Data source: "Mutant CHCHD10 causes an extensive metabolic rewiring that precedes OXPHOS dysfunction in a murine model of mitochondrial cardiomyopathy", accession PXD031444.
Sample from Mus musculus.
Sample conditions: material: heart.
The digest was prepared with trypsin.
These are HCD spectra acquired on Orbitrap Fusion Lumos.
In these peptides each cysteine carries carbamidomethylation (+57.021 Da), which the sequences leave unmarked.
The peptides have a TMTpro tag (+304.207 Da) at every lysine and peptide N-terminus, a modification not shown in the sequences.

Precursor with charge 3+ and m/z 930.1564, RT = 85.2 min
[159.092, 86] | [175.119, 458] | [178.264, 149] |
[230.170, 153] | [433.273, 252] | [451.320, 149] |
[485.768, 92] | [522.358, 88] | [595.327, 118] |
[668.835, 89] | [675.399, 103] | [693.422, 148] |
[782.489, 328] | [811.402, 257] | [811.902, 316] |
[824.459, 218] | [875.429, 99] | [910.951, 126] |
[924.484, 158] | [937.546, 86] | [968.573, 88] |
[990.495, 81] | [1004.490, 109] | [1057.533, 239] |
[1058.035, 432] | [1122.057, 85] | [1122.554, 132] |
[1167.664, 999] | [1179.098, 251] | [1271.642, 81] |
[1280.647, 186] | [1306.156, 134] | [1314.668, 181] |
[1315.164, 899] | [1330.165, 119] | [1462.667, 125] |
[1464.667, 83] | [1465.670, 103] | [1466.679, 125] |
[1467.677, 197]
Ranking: {"QIEGHTICALGDGAAWPVQGLIR with a sodium ion in place of a proton (+21.982 Da); the site is not settled": "low"}
Neutral mass: 2787.447 Da
Explained peaks:
y1 175.12
y7 782.49
y8 968.57
y11 1167.66
y20++ 1057.53
y21++ 1122.06
b1 433.27
b3 675.40
b6++ 485.77
b12++ 811.40
b14++ 875.43
b15++ 910.95
precursor-NH3+++ 924.48
imm. W 159.09
b12++ isotope 811.90
y20++ isotope 1058.04
y21++ isotope 1122.55